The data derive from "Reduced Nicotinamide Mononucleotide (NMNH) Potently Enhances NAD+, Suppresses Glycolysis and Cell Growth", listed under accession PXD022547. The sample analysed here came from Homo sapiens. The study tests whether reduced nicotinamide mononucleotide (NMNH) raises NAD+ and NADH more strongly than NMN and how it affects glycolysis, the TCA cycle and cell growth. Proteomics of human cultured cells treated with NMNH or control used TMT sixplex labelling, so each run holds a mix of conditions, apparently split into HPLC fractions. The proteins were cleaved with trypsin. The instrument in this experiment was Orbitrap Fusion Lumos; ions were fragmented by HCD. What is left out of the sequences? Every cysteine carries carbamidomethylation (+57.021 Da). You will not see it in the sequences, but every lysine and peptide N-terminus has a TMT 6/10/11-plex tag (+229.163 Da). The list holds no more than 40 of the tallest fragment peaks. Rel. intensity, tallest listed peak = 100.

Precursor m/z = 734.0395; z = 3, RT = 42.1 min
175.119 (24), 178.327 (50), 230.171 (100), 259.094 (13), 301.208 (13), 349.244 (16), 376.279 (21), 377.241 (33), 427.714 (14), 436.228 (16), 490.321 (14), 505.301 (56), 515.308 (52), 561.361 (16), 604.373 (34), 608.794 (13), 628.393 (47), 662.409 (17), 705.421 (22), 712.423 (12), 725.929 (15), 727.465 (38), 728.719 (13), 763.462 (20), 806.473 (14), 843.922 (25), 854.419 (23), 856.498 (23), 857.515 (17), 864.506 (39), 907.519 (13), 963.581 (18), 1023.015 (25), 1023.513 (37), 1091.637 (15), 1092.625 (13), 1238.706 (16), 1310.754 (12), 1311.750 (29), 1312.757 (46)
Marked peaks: 175.119 = y1 +R, 436.228 = y7(2+), 301.208 = b1 +A, 515.308 = b3 +VD, 628.393 = b4 +L, 727.465 = b5 +V, 856.498 = b6 +E, 854.419 = y7-NH3, 427.714 = y7-NH3(2+), 230.171 = intact tag
Top candidate: AVDLVEEESGAPGEEQRR (prob. 90%)
Formula: C88[13C]4H151N26[15N]O35 | Theoretical neutral mass: 2199.0970 Da | Error: -0.2 ppm | Bonds covered: 7 of 17 | Protein: Pre-mRNA-splicing factor ATP-dependent RNA helicase DHX16 (DHX16, O60231)